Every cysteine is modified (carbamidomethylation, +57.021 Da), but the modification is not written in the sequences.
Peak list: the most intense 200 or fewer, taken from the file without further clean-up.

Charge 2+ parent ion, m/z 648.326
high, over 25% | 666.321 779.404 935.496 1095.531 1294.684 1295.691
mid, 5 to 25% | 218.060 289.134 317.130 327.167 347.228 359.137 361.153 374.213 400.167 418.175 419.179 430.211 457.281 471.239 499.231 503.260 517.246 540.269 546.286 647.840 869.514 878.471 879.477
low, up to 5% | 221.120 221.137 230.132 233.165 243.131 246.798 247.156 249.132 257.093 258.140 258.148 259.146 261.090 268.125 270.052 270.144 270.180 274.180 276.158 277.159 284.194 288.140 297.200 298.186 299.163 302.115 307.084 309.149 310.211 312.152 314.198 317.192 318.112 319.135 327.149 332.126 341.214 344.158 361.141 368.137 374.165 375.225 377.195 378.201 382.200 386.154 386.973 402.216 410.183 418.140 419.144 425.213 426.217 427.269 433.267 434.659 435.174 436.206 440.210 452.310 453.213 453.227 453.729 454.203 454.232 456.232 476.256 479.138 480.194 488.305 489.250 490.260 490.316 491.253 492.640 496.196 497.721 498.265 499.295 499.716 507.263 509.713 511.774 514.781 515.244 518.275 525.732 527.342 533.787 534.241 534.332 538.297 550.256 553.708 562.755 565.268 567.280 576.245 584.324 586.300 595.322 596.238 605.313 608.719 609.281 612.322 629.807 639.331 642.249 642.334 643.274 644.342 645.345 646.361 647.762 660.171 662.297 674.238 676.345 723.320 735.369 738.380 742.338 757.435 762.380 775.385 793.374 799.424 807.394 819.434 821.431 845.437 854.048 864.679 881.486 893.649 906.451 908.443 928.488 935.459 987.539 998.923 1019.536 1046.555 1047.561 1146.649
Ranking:
- SICGVIYEGAAR [high]
Modified residues: only the fixed ones; Molecular formula: C55H90N16O18S; Monoisotopic mass: 1294.6340 Da; Intensity explained: 50%; Source protein: Cell wall hydrolase family protein (CCNA_02965, A0A0H3CB37); Position in protein: 179-190; Species: Caulobacter vibrioides; Precursor neutral mass: 1294.637 Da; Order not fixed by the main ion series: S1-I2, A10-R12
Annotated peaks: int(CG) at 218.060, int(GVI) at 270.180, int(CGV) at 317.130, y3 at 317.192, b3 at 361.153, y4 at 374.213, b4-H2O at 400.167, b4 at 418.175, b4 isotope at 419.179, int(ICGV) at 430.211, a5 at 489.250, b5-H2O at 499.231, y5 at 503.260, b5 at 517.246, b6-H2O at 612.322, y6 at 666.321, y7-NH3 at 762.380, b7-H2O at 775.385, y7 at 779.404, y8 at 878.471, y8 isotope at 879.477, y9 at 935.496, y10 at 1095.531

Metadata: The biological material was derived from Caulobacter vibrioides NA1000. Experimental condition: strain: NA1000; material: whole cells. Digestion was done with trypsin. Instrument for these spectra: timsTOF Pro.